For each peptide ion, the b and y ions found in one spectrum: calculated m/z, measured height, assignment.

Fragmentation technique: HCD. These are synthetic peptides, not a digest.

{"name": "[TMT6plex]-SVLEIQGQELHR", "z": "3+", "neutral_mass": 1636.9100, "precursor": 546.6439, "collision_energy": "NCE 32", "MZ": [175.119,312.178,317.202,370.196,416.271,425.262,434.225,490.767,529.355,554.305,658.397,682.363,732.406,739.385,771.481,867.443,899.540,956.561,980.527], "I": [103,77,13,64,154,77,38,38,269,128,1000,77,13,577,256,218,51,26,38], "annotation": ["y1","y2","b1","y6^2","b2","y3","y7^2","y8^2","b3","y4","b4","y5","b11^2","y6","b5","y7","b6","b7","y8"]}

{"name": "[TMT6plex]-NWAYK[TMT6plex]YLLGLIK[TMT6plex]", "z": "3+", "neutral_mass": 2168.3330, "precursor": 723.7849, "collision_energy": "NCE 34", "MZ": [344.213,376.276,489.360,530.292,561.329,601.330,602.444,642.861,659.465,699.403,703.481,755.945,764.393,772.549,784.456,820.531,840.997,885.633,897.540,913.571,1048.697,1121.651,1284.714,1397.798,1405.955,1510.882,1567.904,1680.988], "I": [330,570,370,200,470,210,160,770,850,1000,130,590,120,560,470,210,320,190,160,190,160,30,20,30,10,20,20,10], "annotation": ["b1","y1","y2","b2","b5^2","b3","y3","b6^2","y4","b7^2","y8^2","b8^2","b4","y5","b9^2","y10^2","b10^2","y6","b11^2","y11^2","y7","b5","b6","b7","y8","b8","b9","b10"]}

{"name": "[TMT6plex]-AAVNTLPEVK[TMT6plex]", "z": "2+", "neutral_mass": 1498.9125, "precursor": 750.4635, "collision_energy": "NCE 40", "MZ": [301.207,372.244,376.276,471.313,475.344,585.356,604.387,686.403,701.440,799.488,814.524,915.571,1025.583,1029.614,1124.651,1128.683,1199.720], "I": [670,1000,610,460,420,480,60,500,960,210,100,40,40,50,10,20,10], "annotation": ["b1","b2","y1","b3","y2","b4","y3","b5","y4","b6","y5","y6","b8","y7","b9","y8","y9"]}

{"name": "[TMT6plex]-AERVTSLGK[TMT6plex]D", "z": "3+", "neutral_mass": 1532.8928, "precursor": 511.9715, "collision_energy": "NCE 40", "MZ": [134.045,293.679,301.207,331.208,343.213,393.737,430.250,437.253,491.303,493.795,522.306,548.324,552.832,586.351,617.354,661.408,685.419,748.440,849.488,948.556,1043.605], "I": [30,380,180,30,20,50,230,80,180,30,80,1000,100,100,30,290,20,250,160,60,70], "annotation": ["y1","b3^2","b1","y4^2","b4^2","b5^2","b2","b6^2","y2","b7^2","b8^2","y3","y8^2","b3","y9^2","y4","b4","y5","y6","y7","b8"]}

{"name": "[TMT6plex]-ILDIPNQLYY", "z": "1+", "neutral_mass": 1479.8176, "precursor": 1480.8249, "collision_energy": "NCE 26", "MZ": [343.254,456.338,571.365,684.449,781.502,797.383,895.545,910.467,1023.604,1136.688,1138.578,1299.751], "I": [50,70,610,1000,40,240,80,60,250,420,30,370], "annotation": ["b1","b2","b3","b4","b5","y6","b6","y7","b7","b8","y9","b9"]}

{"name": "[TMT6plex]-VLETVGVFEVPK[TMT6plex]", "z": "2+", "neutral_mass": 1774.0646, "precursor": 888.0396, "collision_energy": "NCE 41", "MZ": [329.239,376.276,442.323,473.328,571.365,572.397,672.413,701.440,771.481,828.503,848.508,927.571,947.576,1004.598,1074.640,1203.682,1302.751], "I": [440,190,210,1000,380,120,320,30,140,370,50,200,10,40,80,110,30], "annotation": ["b1","y1","b2","y2","b3","y3","b4","y4","b5","b6","y5","b7","y6","y7","b8","b9","b10"]}

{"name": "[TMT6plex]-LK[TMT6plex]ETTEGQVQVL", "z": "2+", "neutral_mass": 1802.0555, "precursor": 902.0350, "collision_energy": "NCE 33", "MZ": [132.102,231.170,343.254,359.229,580.850,609.361,673.390,722.924,786.953,829.555,836.488,930.602,1031.650,1160.693,1217.714,1345.773,1444.841], "I": [40,30,30,20,120,100,1000,640,910,20,140,10,10,40,30,90,40], "annotation": ["y1","y2","b1","y3","b6^2","b7^2","b8^2","b9^2","b10^2","b3","b11^2","b4","b5","b6","b7","b8","b9"]}

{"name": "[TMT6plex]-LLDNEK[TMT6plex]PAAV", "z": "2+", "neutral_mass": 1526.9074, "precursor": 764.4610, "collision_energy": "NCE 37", "MZ": [189.123,260.160,343.254,357.213,456.338,571.365,586.358,634.884,670.403,685.408,705.922,714.471,814.451,843.514,957.557,1072.584,1171.709,1185.668], "I": [20,20,760,170,310,940,1000,140,620,190,460,320,410,60,300,150,60,220], "annotation": ["y2","y3","b1","y4","b2","b3","b6^2","b7^2","b8^2","b4","b9^2","y5","b5","y6","y7","y8","b6","y9"]}

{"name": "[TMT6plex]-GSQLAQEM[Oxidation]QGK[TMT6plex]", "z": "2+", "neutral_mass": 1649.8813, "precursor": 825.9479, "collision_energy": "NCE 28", "MZ": [287.192,374.224,376.276,433.297,502.282,561.356,615.366,686.403,708.391,814.462,837.434,943.505,965.492,1036.529,1090.540,1149.614], "I": [200,294,271,612,647,376,1000,753,388,471,376,694,235,482,129,224], "annotation": ["b1","b2","y1","y2","b3","y3","b4","b5","y4","b6","y5","b7","y6","y7","b8","y8"]}

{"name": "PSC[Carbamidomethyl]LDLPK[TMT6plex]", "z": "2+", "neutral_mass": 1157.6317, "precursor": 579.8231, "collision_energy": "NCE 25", "MZ": [185.092,345.123,376.276,458.207,473.328,487.781,531.297,573.234,586.413,686.318,701.440,814.524,974.554,1061.586], "I": [40,130,70,100,1000,50,20,240,240,180,310,130,60,40], "annotation": ["b2","b3","y1","b4","y2","y6^2","y7^2","b5","y3","b6","y4","y5","y6","y7"]}

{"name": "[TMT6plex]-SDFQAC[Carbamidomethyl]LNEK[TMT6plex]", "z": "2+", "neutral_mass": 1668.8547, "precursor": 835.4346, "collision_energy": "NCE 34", "MZ": [317.202,376.276,432.229,505.318,579.298,619.361,707.356,732.445,778.393,892.476,938.424,963.513,1051.508,1091.572,1165.551,1238.640,1294.594,1353.667], "I": [190,570,1000,220,250,300,390,180,270,220,180,210,80,80,80,130,60,30], "annotation": ["b1","y1","b2","y2","b3","y3","b4","y4","b5","y5","b6","y6","b7","y7","b8","y8","b9","y9"]}